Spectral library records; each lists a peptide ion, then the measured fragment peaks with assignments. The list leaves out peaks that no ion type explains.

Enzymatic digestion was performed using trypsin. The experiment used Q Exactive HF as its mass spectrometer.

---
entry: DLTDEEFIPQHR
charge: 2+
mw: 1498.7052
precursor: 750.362
mz: [120.081, 158.093, 175.119, 189.087, 197.128, 199.071, 201.123, 215.140, 217.082, 226.118, 229.118, 241.081, 245.076, 259.090, 295.151, 312.179, 328.115, 330.166, 346.125, 374.117, 406.161, 445.190, 475.167, 520.261, 537.288, 574.237, 650.372, 703.276, 797.443, 926.484, 1055.522, 1170.539, 1271.594]
I: [16, 4, 26, 5, 4, 7, 61, 6, 14, 7, 22, 5, 17, 6, 7, 5, 4, 9, 6, 10, 4, 4, 4, 17, 100, 4, 21, 4, 30, 18, 13, 10, 6]
label: ["imm F", "y1-NH3", "y1", "int TD-CO", "int LT-H2O", "int TD-H2O", "a2", "int LT", "int TD", "int PQ", "b2", "int EE-H2O", "int DE", "int EE", "y2-NH3", "y2", "int TDE-H2O", "b3", "int TDE", "int DEE", "int EEF", "b4", "int TDEE", "y4-NH3", "y4", "b5", "y5", "b6", "y6", "y7", "y8", "y9", "y10"]
Certainty: confident

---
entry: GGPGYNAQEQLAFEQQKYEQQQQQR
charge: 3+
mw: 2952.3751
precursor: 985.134
mz: [120.081, 127.087, 136.076, 155.082, 175.119, 212.103, 240.097, 257.125, 258.108, 269.122, 303.178, 314.146, 386.167, 404.194, 431.237, 432.188, 529.203, 559.293, 600.248, 687.349, 798.371, 815.413, 944.452, 1107.511, 1235.607, 1363.677, 1620.774, 1767.841]
I: [46, 22, 52, 46, 42, 31, 27, 19, 36, 50, 16, 18, 27, 51, 26, 47, 36, 34, 22, 41, 16, 44, 61, 100, 37, 21, 15, 21]
label: ["imm F", "int GP-CO", "imm Y", "int GP", "y1", "b3", "int QE-H2O", "int QQ", "int QE", "b4", "y2", "int NAQ", "int QEQ", "a5", "y3", "b5", "b6-NH3", "y4", "b7-NH3", "y5", "y6-NH3", "y6", "y7", "y8", "y9", "y10", "y12", "y13"]
Certainty: confident

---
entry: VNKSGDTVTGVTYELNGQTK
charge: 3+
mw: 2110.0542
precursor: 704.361
mz: [129.102, 130.087, 136.076, 147.113, 186.124, 230.150, 248.161, 258.145, 359.195, 433.241, 547.281, 601.292, 660.365, 685.322, 702.347, 771.396, 789.407, 952.470, 959.487, 1053.509]
I: [100, 15, 49, 21, 10, 9, 9, 11, 9, 23, 14, 7, 21, 8, 9, 9, 26, 15, 8, 14]
label: ["y1-H2O", "y1-NH3", "imm Y", "y1", "a2", "y2-H2O", "y2", "int VTG", "y3-NH3", "y4", "y5", "b6", "y6", "b7-NH3", "b7", "y7-H2O", "y7", "y8", "b10", "y9"]
Certainty: confident